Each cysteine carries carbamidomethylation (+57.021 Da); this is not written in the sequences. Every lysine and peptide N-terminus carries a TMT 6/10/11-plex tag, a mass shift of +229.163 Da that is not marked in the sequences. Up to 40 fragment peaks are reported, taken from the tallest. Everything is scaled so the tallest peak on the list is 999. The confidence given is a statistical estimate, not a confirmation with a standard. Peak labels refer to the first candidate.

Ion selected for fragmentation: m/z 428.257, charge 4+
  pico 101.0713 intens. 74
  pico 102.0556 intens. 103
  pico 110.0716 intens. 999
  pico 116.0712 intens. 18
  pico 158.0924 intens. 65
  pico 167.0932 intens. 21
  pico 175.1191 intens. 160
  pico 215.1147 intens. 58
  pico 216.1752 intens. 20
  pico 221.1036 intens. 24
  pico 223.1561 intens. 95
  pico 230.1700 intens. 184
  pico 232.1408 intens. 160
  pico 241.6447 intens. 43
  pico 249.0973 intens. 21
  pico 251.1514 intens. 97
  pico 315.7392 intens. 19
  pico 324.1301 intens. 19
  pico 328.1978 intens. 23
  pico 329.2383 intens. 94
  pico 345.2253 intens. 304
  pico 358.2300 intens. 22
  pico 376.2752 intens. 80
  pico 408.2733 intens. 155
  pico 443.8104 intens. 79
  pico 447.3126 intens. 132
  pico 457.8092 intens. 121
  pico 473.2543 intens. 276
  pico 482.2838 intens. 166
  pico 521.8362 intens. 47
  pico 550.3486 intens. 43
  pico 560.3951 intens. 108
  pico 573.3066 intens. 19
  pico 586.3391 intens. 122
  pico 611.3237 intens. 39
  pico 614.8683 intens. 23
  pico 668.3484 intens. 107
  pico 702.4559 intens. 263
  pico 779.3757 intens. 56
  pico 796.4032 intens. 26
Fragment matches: y(1) +R = 175.1191, y(2) +G = 232.1408, y(3) +L = 345.2253, y(4) +H = 482.2838, y(4)²⁺ = 241.6447, y(5) +E = 611.3237, y(6) +G = 668.3484, y(7) +Q = 796.4032, b(2) +KD = 702.4559, b(3)²⁺ +L = 408.2733, b(4)²⁺ +V = 457.8092, b(5)²⁺ +Q = 521.8362, b(6)²⁺ +G = 550.3486, b(7)²⁺ +E = 614.8683, y(1)-NH3 = 158.0924, y(2)-NH3 = 215.1147, y(3)-NH3 = 328.1978, y(7)-NH3 = 779.3757, internal HL-CO = 223.1561, internal HL = 251.1514, internal GEH = 324.1301, immonium Q = 101.0713, immonium E = 102.0556, immonium H = 110.0716, whole tag = 230.1700
Putative peptide: KDLVQGEHLGR (confidence 0.99)
Mods: only the fixed ones | Formula: C69[13C]8H130N20[15N]2O21 | Monoisotopic mass: 1708.9990 Da | Bonds covered: 9 of 10 | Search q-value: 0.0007 | Protein match: Tyrosine-protein kinase JAK1 (JAK1, P23458) | Taxon: Homo sapiens | Order taken from the database: K1-D2

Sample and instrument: Sample organism: Homo sapiens. Kinobeads competition pull-down with PARP inhibitors (olaparib, talazoparib, niraparib) in a lysate mix of human cell lines and placenta, in a 9-point dose-response with TMT quantification. The aim is to find kinase off-targets of each inhibitor. Sample conditions: material: lysate mix of HEK293, K-562, HepG2 cells and placenta; method: kinobeads pull-down, TMT labelled. Proteolysis: trypsin.